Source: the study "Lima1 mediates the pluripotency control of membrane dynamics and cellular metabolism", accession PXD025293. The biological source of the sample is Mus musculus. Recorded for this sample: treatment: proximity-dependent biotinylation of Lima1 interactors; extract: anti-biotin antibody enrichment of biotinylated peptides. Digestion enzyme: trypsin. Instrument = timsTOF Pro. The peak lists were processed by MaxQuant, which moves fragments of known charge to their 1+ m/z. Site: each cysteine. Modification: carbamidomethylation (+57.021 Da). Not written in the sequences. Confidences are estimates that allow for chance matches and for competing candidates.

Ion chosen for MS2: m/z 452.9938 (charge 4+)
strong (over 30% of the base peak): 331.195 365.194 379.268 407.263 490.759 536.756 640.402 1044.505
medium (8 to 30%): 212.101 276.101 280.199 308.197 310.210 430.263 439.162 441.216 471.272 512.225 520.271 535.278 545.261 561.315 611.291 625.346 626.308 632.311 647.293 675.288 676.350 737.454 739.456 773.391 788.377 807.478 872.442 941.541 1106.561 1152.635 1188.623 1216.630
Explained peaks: internal PPL = 308.20 | internal PLV = 310.21 | y3 = 331.20 | internal QVH = 365.19 | internal PPLV = 407.26 | y4 = 430.26 | b3 = 439.16 | internal M[Oxidation]QVH = 512.23 | internal HIFH = 535.28 | b8^2+ = 536.76 | b5-CH4SO = 611.29 | y6 = 640.40 | a5 = 647.29 | b5 = 675.29 | y7 = 737.45 | b6 = 788.38
Top hit: YM[Oxidation]QVHIFHPPLVPSK
Estimated probability: 0.99
Mods: oxidation on M2 | Elemental formula: C86H129N21O20S | Theoretical neutral mass: 1807.9443 Da | Bond coverage: 7 of 14 | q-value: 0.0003 | Species: Mus musculus | Neutral mass: 1807.946 Da